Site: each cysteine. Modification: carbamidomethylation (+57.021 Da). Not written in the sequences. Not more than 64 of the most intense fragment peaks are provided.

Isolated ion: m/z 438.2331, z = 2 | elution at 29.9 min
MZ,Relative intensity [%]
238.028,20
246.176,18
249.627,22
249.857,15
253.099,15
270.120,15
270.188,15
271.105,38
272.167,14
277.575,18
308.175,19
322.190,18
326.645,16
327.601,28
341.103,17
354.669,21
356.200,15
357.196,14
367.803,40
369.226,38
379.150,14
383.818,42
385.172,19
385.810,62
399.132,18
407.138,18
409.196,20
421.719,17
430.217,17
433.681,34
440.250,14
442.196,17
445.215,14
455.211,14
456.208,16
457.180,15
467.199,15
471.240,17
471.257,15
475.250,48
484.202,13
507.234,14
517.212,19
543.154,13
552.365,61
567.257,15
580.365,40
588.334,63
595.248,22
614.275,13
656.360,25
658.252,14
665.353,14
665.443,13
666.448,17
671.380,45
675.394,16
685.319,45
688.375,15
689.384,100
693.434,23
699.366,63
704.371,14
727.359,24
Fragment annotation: 246.176 [y2+], 270.120 [b2-H2O+], 475.250 [y5+], 588.334 [y6+], 671.380 [y7-H2O+], 689.384 [y7+]
Ranking:
  WTLGGDVK	0.99
Modifications: none | Chemical formula: C40H62N10O12 | Cleavages seen: 4 of 7 | Taxon: Caulobacter vibrioides | Precursor neutral mass: 874.452 Da

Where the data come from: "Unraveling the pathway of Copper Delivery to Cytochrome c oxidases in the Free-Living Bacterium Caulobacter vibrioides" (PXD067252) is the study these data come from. Taxonomy: Caulobacter vibrioides NA1000. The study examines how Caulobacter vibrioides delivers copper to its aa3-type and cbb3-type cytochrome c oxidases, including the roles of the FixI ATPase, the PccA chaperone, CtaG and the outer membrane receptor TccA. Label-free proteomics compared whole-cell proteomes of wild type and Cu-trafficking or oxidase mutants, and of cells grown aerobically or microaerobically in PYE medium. Sample conditions: strain: NA1000; material: whole cells. Cleavage enzyme: trypsin. Spectra were acquired on timsTOF Pro.